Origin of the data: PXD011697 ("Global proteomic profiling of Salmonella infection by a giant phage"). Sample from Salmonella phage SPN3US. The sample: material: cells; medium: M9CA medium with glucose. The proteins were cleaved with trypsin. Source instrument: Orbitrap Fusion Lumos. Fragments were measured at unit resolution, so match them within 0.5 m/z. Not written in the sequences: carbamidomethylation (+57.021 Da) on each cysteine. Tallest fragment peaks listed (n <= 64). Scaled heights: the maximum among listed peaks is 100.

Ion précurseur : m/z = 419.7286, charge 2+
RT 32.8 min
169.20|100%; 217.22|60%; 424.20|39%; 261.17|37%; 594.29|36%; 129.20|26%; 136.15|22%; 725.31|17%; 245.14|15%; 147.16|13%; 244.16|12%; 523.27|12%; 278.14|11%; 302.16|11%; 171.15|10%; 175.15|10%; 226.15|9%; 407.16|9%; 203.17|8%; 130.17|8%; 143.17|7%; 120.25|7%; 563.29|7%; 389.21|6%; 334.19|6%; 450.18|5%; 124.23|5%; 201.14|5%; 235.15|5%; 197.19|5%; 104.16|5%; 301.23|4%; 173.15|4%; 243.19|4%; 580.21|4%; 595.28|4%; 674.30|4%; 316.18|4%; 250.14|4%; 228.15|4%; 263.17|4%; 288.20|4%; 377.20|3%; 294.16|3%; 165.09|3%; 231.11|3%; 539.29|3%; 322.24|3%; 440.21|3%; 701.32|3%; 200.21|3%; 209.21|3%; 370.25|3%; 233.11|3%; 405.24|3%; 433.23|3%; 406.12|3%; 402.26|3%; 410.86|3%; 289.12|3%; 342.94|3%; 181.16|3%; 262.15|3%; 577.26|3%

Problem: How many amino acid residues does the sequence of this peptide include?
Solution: 7 residues.

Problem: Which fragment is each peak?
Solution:
* 147.16 = y1 +K
* 261.17 = y2 +N
* 424.20 = y3 +Y
* 523.27 = y4 +V
* 594.29 = y5 +A
* 725.31 = y6 +M
* 245.14 = b2 +LM
* 316.18 = b3 +A
* 244.16 = y2-NH3
* 407.16 = y3-NH3
* 577.26 = y5-NH3
* 674.30 = b6-H2O
* 217.22 = a2
* 288.20 = a3
* 136.15 = immonium Y
* 595.28 = y5 isotope

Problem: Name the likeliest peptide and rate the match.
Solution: LMAVYNK (0.99)